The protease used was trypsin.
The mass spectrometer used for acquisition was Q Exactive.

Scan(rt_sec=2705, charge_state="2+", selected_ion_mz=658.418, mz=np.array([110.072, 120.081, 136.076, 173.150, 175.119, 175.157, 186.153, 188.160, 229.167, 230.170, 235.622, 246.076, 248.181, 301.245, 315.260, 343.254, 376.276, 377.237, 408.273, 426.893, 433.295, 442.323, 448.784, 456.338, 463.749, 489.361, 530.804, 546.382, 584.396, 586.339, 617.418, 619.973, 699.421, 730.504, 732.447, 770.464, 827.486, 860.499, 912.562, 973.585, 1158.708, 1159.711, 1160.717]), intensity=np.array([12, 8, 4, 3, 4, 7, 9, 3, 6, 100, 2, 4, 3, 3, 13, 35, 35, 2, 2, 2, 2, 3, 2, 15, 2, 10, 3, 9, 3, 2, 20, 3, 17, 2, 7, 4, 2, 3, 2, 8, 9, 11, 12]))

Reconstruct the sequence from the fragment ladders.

The precursor has m/z 658.418 and charge 2+, which gives a neutral mass of 1314.821 Da.

y fragments, read from the C-terminus, starting with one water and one proton (19.018):
y1 376.276: +357.258 = K(+229.16)
y2 489.361: +113.085 = L/I
y3 546.382: +57.021 = G
y4 617.418: +71.036 = A
y5 732.447: +115.029 = D
y6 860.499: +128.052 = Q
y7 973.585: +113.086 = L/I
Whole peptide (MH+) minus the last y ion: 342.24 = L/I with the terminal +229.16

Reading the b ions from the N-terminus, with a proton (1.007) as the start:
b1 343.254: +342.247 = L/I with the terminal +229.16
b2 456.338: +113.084 = L/I
b3 584.396: +128.058 = Q
b4 699.421: +115.025 = D
b5 770.464: +71.043 = A
b6 827.486: +57.022 = G
From: last b ion; to: whole peptide (MH+ - H2O); difference: 470.33 = tentatively K(+229.16) + L/I, order unknown

Calculated mass 1314.828 Da; matched peptide (tmt)-LLQDAGLK(tmt). Telling L from I takes more than these masses.

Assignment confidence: very strong
Ions assigned: 230.170 -> intact tag, 315.260 -> a1+, 343.254 -> b1+, 376.276 -> y1+, 456.338 -> b2+, 489.361 -> y2+, 546.382 -> y3+, 584.396 -> b3+, 617.418 -> y4+, 699.421 -> b4+, 732.447 -> y5+, 770.464 -> b5+, 827.486 -> b6+, 860.499 -> y6+, 973.585 -> y7+